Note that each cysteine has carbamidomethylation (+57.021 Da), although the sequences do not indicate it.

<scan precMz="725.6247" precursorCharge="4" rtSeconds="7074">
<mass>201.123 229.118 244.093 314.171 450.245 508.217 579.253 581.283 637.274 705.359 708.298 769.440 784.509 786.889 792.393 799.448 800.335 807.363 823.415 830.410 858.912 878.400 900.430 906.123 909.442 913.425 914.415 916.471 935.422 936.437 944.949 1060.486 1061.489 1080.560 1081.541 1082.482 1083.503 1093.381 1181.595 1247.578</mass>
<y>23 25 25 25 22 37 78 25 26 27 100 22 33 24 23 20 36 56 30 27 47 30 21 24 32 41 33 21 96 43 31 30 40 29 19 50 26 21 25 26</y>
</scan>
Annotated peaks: b(3)+ (314.17) | y(4)+ (450.25) | y(5)+ (581.28) | y(12)++ (705.36) | b(7)+ (769.44) | y(13)++ (786.89) | y(7)+ (823.42) | y(14)++ (830.41) | y(15)++ (858.91) | y(16)-H2O++ (900.43) | y(16)++ (909.44) | y(17)-NH3++ (936.44) | y(17)++ (944.95) | y(9)+ (1080.56) | y(10)+ (1181.60)
What it could be:
1. LAEVLKDIEATGSYDLTEKELMFGAR	0.99
Monoisotopic mass: 2898.4685 Da | Error: +0.4 ppm | Explained intensity: 31% | Bonds covered: 13 of 25 | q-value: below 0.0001 | Protein: Nitric oxide synthase (NEMVEDRAFT_v1g110599, A7SA75) | Stretches of unproven order: L1-E3, V4-D7, I8-E9, D15-L16, E18-K19, E20-L21, F23-R26

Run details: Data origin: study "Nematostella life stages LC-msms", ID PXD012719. This one is from Nematostella vectensis. The digesting enzyme was trypsin. Which instrument and fragmentation? Q Exactive and HCD.